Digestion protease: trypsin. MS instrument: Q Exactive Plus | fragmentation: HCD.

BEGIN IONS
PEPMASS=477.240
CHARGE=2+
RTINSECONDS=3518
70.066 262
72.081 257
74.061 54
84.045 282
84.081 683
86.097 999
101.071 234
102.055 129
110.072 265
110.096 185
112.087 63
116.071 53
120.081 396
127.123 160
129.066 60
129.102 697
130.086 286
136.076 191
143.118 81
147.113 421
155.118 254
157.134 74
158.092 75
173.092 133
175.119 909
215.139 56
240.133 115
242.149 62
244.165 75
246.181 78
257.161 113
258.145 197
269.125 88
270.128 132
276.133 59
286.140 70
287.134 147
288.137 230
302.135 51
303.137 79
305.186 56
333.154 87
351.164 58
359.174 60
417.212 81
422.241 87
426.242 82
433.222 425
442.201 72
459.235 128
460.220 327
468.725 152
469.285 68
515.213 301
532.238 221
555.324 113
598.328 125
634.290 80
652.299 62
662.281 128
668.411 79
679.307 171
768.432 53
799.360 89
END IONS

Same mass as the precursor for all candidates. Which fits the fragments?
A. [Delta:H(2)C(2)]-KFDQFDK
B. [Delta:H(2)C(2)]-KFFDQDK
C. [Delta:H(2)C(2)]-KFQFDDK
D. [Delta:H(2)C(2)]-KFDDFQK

D = [Delta:H(2)C(2)]-KFDDFQK. Counting the matched b and y ions gives 5 for A, 4 for B, 4 for C and 7 for D.

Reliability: 0.90
Peak identities: 84.045 is imm(Q-NH3) | 84.081 is imm(K-NH3) | 101.071 is imm(Q) | 120.081 is imm(F) | 127.123 is a1 | 129.102 is y1-H2O | 130.086 is y1-NH3 | 147.113 is y1 | 155.118 is b1 | 257.161 is y2-H2O | 258.145 is y2-NH3 | 417.212 is b3 | 422.241 is y3 | 468.725 is prec-NH3++ | 515.213 is b4-NH3 | 532.238 is b4 | 662.281 is b5-NH3 | 679.307 is b5 | 799.360 is y6